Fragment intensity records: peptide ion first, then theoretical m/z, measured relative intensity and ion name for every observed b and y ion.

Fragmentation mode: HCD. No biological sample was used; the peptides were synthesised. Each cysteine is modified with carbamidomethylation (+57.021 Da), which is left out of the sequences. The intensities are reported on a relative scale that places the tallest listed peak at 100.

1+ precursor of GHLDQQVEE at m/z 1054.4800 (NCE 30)
(195.088;79) b2
(308.172;62) b3
(423.199;66) b4
(551.257;68) b5
(632.289;6) y5
(679.316;100) b6
(778.384;69) b7
(860.400;6) y7
(907.427;33) b8

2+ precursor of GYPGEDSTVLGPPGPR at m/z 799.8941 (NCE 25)
(221.092;1) b2
(523.299;7) y5
(580.320;13) y6
(689.852;100) y14^2+
(693.404;8) y7
(792.473;3) y8
(893.520;2) y9
(980.552;4) y10
(1019.468;2) b10
(1076.490;1) b11
(1095.579;5) y11
(1224.622;2) y12
(1281.643;3) y13
(1378.696;3) y14

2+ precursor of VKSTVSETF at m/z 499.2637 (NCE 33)
(166.086;100) y1
(228.171;10) b2
(267.134;58) y2
(315.203;3) b3
(366.200;1) b7^2+
(396.177;1) y3
(416.250;9) b4
(416.724;2) b8^2+
(515.319;11) b5
(602.351;4) b6
(731.393;17) b7
(832.441;10) b8
(898.452;5) y8

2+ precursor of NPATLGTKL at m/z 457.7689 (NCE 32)
(132.102;17) y1
(212.103;35) b2
(260.197;38) y2
(283.140;15) b3
(361.245;10) y3
(384.188;13) b4
(400.747;44) y8^2+
(418.266;100) y4
(531.350;38) y5
(632.398;48) y6
(703.435;40) y7
(800.488;10) y8

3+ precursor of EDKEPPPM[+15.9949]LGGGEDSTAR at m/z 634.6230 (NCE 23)
(175.119;2) y1
(245.077;2) b2
(339.656;8) y6^2+
(347.204;2) y3
(348.664;8) b6^2+
(373.172;4) b3
(396.678;2) y8^2+
(397.190;14) b7^2+
(425.188;8) y9^2+
(434.236;8) y4
(470.708;50) b8^2+
(481.731;24) y10^2+
(502.214;14) b4
(527.250;20) b9^2+
(549.263;16) y5
(555.248;2) y11^2+
(555.760;24) b10^2+
(584.271;9) b11^2+
(599.267;12) b5
(603.775;24) y12^2+
(612.782;5) b12^2+
(652.301;33) y13^2+
(677.303;4) b13^2+
(678.305;26) y6
(696.320;9) b6
(700.827;45) y14^2+
(734.817;1) b14^2+
(735.327;19) y7
(765.349;3) y15^2+
(778.333;2) b15^2+
(792.348;61) y8
(829.396;8) y16^2+
(849.370;100) y9
(886.910;2) y17^2+
(940.408;16) b8
(962.454;49) y10
(1053.492;3) b9
(1109.489;5) y11
(1206.542;2) y12

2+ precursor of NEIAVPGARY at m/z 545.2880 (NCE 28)
(244.093;58) b2
(282.150;3) y5^2+
(331.685;1) y6^2+
(338.182;2) y2
(357.177;37) b3
(428.214;28) b4
(466.241;2) y4
(527.282;7) b5
(563.294;100) y5
(662.362;22) y6
(733.399;60) y7
(846.483;29) y8

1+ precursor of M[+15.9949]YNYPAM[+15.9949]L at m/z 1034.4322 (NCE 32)
(279.137;27) y2
(311.106;48) b2
(350.174;12) y3
(425.149;43) b3
(447.227;100) y4
(588.212;23) b4
(610.291;20) y5

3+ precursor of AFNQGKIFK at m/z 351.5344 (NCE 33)
(147.113;94) y1
(204.136;4) y3^2+
(219.113;9) b2
(294.181;100) y2
(296.694;5) y5^2+
(360.724;5) y6^2+
(407.265;45) y3
(417.745;10) y7^2+
(491.279;4) y8^2+
(535.360;11) y4
(592.382;88) y5
(720.440;21) y6
(834.483;16) y7

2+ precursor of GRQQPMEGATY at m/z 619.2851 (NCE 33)
(182.081;80) y1
(214.130;7) b2
(283.129;93) y2
(284.154;6) b5^2+
(342.188;12) b3
(349.674;5) b6^2+
(354.166;2) y3
(414.195;6) b7^2+
(442.706;18) b8^2+
(470.247;78) b4
(478.224;14) b9^2+
(528.748;10) b10^2+
(567.300;4) b5
(698.340;36) b6
(768.323;11) y7
(827.383;64) b7
(884.404;53) b8
(955.441;100) b9
(1056.489;19) b10

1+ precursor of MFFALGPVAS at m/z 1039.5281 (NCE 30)
(177.087;3) y2
(279.116;57) b2
(373.208;86) y4
(426.185;100) b3
(430.230;48) y5
(497.222;60) b4
(543.314;21) y6
(610.306;9) b5
(614.351;4) y7
(667.327;17) b6
(761.419;3) y8
(764.380;6) b7
(863.448;6) b8
(934.486;3) b9

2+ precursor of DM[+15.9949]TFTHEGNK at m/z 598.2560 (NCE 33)
(147.113;34) y1
(263.070;80) b2
(318.177;34) y3
(364.117;28) b3
(447.220;29) y4
(467.225;18) y8^2+
(511.186;7) b4
(540.743;9) y9^2+
(584.279;46) y5
(685.326;69) y6
(832.395;63) y7
(878.335;9) b7
(933.442;100) y8
(935.356;8) b8
(1049.399;12) b9

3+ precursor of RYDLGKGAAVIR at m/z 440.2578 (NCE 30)
(175.119;11) y1
(288.203;7) y2
(320.172;3) b2
(357.735;12) y7^2+
(367.203;3) b6^2+
(386.245;5) y8^2+
(387.271;10) y3
(395.714;11) b7^2+
(431.233;9) b8^2+
(435.199;59) b3
(442.787;27) y9^2+
(458.309;32) y4
(466.751;4) b9^2+
(529.346;16) y5
(548.283;16) b4
(586.367;100) y6
(605.304;56) b5
(714.462;3) y7
(733.399;9) b6

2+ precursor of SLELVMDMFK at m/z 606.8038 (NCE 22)
(147.113;7) y1
(201.123;81) b2
(294.181;7) y2
(330.166;60) b3
(385.682;5) y6^2+
(425.222;10) y3
(443.250;33) b4
(506.746;15) y8^2+
(540.249;23) y4
(542.318;18) b5
(563.288;3) y9^2+
(671.289;71) y5
(673.359;4) b6
(770.358;71) y6
(788.386;2) b7
(883.442;65) y7
(919.426;2) b8
(1012.484;100) y8
(1066.495;2) b9

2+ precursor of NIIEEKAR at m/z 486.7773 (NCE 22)
(175.119;3) y1
(228.134;47) b2
(246.156;2) y2
(316.672;1) y5^2+
(341.218;11) b3
(373.214;43) y6^2+
(374.251;5) y3
(429.756;11) y7^2+
(470.261;4) b4
(503.294;10) y4
(599.304;2) b5
(632.336;41) y5
(727.398;1) b6
(745.420;100) y6
(798.436;1) b7